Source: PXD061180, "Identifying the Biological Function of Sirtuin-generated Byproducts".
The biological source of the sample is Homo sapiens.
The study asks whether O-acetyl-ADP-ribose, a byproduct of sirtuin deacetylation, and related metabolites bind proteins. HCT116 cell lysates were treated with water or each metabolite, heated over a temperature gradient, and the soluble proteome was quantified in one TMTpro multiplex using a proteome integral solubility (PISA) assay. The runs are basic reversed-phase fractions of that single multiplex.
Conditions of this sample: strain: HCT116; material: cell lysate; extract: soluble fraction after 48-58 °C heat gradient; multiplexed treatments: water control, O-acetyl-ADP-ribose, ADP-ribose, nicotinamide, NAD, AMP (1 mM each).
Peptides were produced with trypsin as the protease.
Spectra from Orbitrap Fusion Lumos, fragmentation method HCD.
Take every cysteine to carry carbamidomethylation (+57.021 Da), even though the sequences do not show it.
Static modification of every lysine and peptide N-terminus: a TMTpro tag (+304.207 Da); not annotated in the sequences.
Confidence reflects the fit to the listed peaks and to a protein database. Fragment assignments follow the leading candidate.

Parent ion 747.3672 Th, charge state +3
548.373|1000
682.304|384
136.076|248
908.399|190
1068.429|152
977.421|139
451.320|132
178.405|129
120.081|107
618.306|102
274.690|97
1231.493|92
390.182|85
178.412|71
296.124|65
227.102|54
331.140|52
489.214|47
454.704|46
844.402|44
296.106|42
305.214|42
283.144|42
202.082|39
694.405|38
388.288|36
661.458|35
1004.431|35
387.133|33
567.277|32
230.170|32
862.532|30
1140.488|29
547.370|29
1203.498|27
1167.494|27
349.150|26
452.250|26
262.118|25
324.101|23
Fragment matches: 451.320 -> y1, 548.373 -> y2, 274.690 -> y2++, 661.458 -> y3, 862.532 -> y5, 452.250 -> b1, 567.277 -> b2, 682.304 -> b3, 908.399 -> b5, 1068.429 -> b6, 1231.493 -> b7, 618.306 -> b3-CH4SO, 844.402 -> b5-CH4SO, 1004.431 -> b6-CH4SO, 1167.494 -> b7-CH4SO, 1203.498 -> a7, 202.082 -> int NS, 227.102 -> int PE, 262.118 -> int FN, 296.106 -> int CY-CO, 324.101 -> int CY, 331.140 -> int FNS-H2O, 349.150 -> int FNS, 387.133 -> int PEC, 120.081 -> Imm-F, 136.076 -> Imm-Y, 305.214 -> whole tag
Leading candidate: M[Oxidation]DDPECYFNSLPK 0.99
Chemical formula: C86[13C]14H152N18[15N]4O31S2 | Error: +0.5 ppm | Share of listed intensity explained: 80% | Source protein: Kynurenine--oxoglutarate transaminase 3 (KYAT3, Q6YP21) | Protein positions: 332-344 | Species: Homo sapiens | Neutral mass: 2239.080 Da | Residues the ladder does not order: P4-E5, N9-S10